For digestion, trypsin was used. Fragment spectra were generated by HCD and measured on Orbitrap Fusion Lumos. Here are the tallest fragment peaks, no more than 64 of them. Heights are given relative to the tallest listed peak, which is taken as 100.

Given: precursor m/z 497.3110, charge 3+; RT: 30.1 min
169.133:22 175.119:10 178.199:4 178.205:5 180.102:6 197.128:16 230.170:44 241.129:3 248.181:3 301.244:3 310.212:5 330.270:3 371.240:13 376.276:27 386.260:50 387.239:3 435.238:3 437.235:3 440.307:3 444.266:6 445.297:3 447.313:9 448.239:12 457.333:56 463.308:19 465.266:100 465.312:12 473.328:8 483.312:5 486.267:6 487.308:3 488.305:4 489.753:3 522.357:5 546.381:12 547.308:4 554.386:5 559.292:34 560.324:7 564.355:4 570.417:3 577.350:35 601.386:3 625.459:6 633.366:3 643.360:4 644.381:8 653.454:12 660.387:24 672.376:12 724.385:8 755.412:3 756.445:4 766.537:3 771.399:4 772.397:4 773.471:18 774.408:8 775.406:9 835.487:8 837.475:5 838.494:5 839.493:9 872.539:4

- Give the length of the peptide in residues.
  Number of residues: 9.

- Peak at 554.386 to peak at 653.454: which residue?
  The gap comes to 99.068. The residue that fits is valine (V), residue mass 99.068.

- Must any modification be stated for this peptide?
  Yes. What should be reported: a TMT 6/10/11-plex tag on K2, oxidation on M6 and a TMT 6/10/11-plex tag on K9.

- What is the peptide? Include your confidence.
  1) VK(+229.16)PVLM(+15.99)NSK(+229.16) - very high

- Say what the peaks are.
  * 230.170 = cleaved tag
* 310.212 = internal PVL
* 376.276 = y1
* 440.307 = b2-NH3
* 445.297 = y2-H2O
* 457.333 = b2
* 463.308 = y2
* 554.386 = b3
* 560.324 = y3-NH3
* 577.350 = y3
* 625.459 = a4
* 653.454 = b4
* 660.387 = y4-CH4SO
* 724.385 = y4
* 766.537 = b5
* 773.471 = y5-CH4SO
* 837.475 = y5
* 872.539 = y6-CH4SO

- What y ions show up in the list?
  y1, y2, y3, y4 and y5.

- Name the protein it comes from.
  Epidermal growth factor receptor substrate 15-like 1 (Eps15l1, Q60902), residues 150 to 158.

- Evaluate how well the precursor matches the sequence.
  The theoretical m/z is 497.3107, which gives an error of +0.5 ppm.

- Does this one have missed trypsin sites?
  There are none.